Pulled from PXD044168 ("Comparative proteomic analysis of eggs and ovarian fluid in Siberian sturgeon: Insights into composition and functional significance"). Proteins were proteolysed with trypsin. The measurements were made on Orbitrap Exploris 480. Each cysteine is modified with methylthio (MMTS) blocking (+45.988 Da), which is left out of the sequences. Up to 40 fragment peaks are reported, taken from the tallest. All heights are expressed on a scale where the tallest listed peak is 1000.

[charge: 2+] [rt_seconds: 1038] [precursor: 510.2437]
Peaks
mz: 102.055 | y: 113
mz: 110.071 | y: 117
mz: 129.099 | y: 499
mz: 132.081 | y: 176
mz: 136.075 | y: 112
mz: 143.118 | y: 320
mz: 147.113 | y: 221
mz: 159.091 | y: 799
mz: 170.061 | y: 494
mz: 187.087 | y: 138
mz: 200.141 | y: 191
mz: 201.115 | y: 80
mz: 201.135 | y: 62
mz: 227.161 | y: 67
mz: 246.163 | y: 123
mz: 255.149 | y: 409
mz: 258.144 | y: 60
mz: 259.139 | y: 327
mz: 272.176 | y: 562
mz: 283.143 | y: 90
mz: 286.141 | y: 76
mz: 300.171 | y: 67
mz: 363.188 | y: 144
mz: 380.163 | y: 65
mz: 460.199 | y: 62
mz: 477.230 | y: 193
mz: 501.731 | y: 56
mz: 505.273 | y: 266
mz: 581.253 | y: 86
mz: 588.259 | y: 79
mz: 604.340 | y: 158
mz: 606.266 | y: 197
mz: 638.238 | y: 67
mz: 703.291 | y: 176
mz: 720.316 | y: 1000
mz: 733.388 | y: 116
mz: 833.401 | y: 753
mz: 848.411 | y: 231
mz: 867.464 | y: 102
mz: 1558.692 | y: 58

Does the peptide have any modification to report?
None.

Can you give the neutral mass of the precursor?
It comes to 1018.473 Da, via (m/z − 1.00728) × 2.

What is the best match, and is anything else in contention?
WLNENSEK
How sure: 0.99

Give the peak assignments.
102.055 [imm(E)] | 147.113 [y1] | 159.091 [imm(W)] | 258.144 [y2-H2O] | 272.176 [a2] | 300.171 [b2] | 363.188 [y3] | 460.199 [y4-NH3] | 477.230 [y4] | 501.731 [prec-NH3 2+] | 588.259 [y5-H2O] | 703.291 [y6-NH3] | 720.316 [y6] | 833.401 [y7]